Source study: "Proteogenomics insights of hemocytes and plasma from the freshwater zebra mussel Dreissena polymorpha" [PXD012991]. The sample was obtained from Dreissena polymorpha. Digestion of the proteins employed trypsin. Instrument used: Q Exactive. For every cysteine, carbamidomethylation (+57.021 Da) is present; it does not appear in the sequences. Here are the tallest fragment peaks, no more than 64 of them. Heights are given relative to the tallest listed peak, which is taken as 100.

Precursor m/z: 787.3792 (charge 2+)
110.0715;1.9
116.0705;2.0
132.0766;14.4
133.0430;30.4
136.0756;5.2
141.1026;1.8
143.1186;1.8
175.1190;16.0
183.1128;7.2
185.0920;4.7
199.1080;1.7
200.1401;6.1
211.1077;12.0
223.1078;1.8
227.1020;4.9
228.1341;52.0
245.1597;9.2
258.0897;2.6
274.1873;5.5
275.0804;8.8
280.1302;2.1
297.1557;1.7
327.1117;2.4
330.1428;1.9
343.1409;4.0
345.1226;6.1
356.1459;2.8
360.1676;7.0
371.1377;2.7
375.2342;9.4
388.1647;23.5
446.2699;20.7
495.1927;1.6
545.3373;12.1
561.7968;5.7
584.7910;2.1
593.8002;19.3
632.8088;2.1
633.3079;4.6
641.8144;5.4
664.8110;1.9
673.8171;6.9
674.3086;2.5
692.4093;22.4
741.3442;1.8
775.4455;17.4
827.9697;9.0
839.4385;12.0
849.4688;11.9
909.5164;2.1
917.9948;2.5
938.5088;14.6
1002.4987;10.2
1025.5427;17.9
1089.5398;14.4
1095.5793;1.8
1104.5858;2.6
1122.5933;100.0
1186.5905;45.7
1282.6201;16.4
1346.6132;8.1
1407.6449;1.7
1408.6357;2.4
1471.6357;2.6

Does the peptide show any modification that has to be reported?
Yes. Reportable: oxidation on M7.

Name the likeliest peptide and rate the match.
INCPSYM(ox)FVATVR - 99%

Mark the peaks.
175.1190 = y(1) | 274.1873 = y(2) | 375.2342 = y(3) | 446.2699 = y(4) | 545.3373 = y(5) | 692.4093 = y(6) | 839.4385 = y(7) | 1002.4987 = y(8) | 1089.5398 = y(9) | 1186.5905 = y(10) | 593.8002 = y(10) 2+ | 1346.6132 = y(11) | 673.8171 = y(11) 2+ | 228.1341 = b(2) | 388.1647 = b(3) | 775.4455 = y(7)-CH4SO | 938.5088 = y(8)-CH4SO | 1025.5427 = y(9)-CH4SO | 1122.5933 = y(10)-CH4SO | 561.7968 = y(10)-CH4SO 2+ | 584.7910 = y(10)-H2O 2+ | 1282.6201 = y(11)-CH4SO | 641.8144 = y(11)-CH4SO 2+ | 664.8110 = y(11)-H2O 2+ | 211.1077 = b(2)-NH3 | 371.1377 = b(3)-NH3 | 200.1401 = a(2) | 360.1676 = a(3) | 185.0920 = int. PS | 258.0897 = int. CP | 275.0804 = int. NC | 327.1117 = int. CPS-H2O | 345.1226 = int. CPS | 495.1927 = int. PSYM(ox) | 133.0430 = immonium C(cam) | 136.0756 = immonium Y

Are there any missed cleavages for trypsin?
None present.